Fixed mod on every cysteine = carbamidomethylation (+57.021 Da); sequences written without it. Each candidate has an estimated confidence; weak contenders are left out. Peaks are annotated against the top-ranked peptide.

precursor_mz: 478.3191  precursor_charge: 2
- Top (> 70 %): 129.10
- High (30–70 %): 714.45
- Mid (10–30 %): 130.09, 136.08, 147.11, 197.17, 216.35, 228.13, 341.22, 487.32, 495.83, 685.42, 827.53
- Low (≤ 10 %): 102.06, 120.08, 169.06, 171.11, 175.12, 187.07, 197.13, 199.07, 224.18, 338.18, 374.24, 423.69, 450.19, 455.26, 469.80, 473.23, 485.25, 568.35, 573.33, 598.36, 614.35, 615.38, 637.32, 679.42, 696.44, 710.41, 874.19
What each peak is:
| m/z | ion |
|---|---|
| 147.11 | y1 +K |
| 374.24 | y3 +NI |
| 487.32 | y4 +L |
| 615.38 | y5 +Q |
| 714.45 | y6 +V |
| 827.53 | y7 +I |
| 696.44 | b6 |
| 129.10 | y1-H2O |
| 130.09 | y1-NH3 |
| 598.36 | y5-NH3 |
| 224.18 | b2-H2O |
| 679.42 | b6-NH3 |
| 469.80 | parent-NH3^2 |
| 341.22 | int IVQ |
| 455.26 | int VQLN |
Best match: KIVQLNIK - confident, 99%
Monoisotopic mass: 954.6226 Da
Bonds covered: 7 of 7
From protein: Small ribosomal subunit protein uS13 (rpsM, B9L6U0)
Observed mass: 954.624 Da
Stretches of unproven order: none

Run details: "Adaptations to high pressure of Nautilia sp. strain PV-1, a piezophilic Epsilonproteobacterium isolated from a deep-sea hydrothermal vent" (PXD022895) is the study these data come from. The biological source of the sample is Nautilia sp. PV-1. The sample: strain: PV-1; material: cells; genome: NZ_CP026530. The digestion used trypsin. The instrument was Q Exactive HF.